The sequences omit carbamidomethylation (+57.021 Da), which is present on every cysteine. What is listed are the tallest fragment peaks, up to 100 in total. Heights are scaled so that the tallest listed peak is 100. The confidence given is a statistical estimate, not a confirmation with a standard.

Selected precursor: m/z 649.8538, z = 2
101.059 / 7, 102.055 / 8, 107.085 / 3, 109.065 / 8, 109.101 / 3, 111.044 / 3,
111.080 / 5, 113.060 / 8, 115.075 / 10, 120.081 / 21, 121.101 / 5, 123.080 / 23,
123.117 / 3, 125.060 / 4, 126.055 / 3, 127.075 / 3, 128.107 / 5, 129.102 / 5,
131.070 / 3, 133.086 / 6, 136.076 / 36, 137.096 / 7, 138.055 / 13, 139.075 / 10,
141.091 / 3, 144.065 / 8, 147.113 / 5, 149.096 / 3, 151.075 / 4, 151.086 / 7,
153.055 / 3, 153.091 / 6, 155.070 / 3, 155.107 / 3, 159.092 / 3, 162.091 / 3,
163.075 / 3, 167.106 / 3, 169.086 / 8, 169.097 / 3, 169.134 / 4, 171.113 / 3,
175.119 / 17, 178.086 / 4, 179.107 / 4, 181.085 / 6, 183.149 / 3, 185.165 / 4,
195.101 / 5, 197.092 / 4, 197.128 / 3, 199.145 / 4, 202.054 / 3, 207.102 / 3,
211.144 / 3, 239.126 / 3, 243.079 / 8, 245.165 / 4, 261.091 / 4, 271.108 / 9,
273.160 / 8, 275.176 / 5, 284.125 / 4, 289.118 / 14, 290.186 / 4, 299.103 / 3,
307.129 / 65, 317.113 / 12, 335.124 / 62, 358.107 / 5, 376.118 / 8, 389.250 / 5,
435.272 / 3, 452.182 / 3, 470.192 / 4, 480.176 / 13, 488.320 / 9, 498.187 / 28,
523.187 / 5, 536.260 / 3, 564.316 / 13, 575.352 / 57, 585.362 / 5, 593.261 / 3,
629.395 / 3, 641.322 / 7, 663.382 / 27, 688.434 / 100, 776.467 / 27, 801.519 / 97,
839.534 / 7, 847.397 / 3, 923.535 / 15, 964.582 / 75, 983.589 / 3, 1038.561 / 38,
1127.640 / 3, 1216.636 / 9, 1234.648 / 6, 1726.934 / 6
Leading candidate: [Acetyl]-EYYILSVLTR (confidence 0.75); or other (confidence 0.25)
Neutral mass: 1297.693 Da
Ion assignments:
175.12 → y1+ +R
389.25 → y3+ +LT
488.32 → y4+ +V
575.35 → y5+ +S
688.43 → y6+ +L
801.52 → y7+ +I
964.58 → y8+ +Y
1127.64 → y9+ +Y
335.12 → b2+ +[Acetyl]-EY
498.19 → b3+ +Y
317.11 → b2-H2O+
480.18 → b3-H2O+
593.26 → b4-H2O+
144.07 → a1+
307.13 → a2+
470.19 → a3+
102.06 → imm. E
136.08 → imm. Y

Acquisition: The sample comes from Nicotiana benthamiana. Recorded for this sample: material: leaf nuclear fractions and isolated Cajal bodies; extract: fluorescence-activated sorted nuclei and particles, crosslink reversed; method: label-free, Orbitrap Exploris 480, top20 HCD; pooled peak list. The peptides come from proteins digested with trypsin. Where isotope peaks gave a fragment's charge, it was converted to its singly charged m/z.